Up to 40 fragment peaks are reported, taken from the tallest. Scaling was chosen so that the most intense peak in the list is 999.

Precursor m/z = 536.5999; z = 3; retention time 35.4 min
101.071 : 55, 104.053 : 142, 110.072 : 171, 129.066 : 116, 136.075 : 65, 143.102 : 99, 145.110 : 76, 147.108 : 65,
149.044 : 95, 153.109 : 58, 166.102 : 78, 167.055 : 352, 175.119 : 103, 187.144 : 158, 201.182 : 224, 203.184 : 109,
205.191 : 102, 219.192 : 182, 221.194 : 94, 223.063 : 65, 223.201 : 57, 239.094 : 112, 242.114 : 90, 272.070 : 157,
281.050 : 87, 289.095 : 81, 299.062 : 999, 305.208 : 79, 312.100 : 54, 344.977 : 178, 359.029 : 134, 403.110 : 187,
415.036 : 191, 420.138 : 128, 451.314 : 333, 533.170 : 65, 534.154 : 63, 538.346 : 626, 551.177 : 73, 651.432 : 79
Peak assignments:
ion	m/z
y1 +K(itraq8)	451.314
y2 +S	538.346
y3 +L	651.432
b2 +QC(cam)	289.095
b3 +M	420.138
b4 +M	551.177
b2-NH3	272.070
b3-NH3	403.110
b4-H2O	533.170
b4-NH3	534.154
a1	101.071
imm(M)	104.053
Top candidate: QC(cam)MMFSATLSK(itraq8) - almost certain, 99%
Mods: carbamidomethylation on C2 and an iTRAQ 8-plex tag on K11 | Chemical formula: C61[13C]7H114N17[15N]O20S3 | Theoretical neutral mass: 1606.7824 Da | Precursor mass error: -2.8 ppm | Share of listed intensity explained: 32% | Observed mass: 1606.778 Da | Residues the ladder does not order: Q1-C2, F5-T8

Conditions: Cleaved with trypsin. Acquisition instrument: Q Exactive.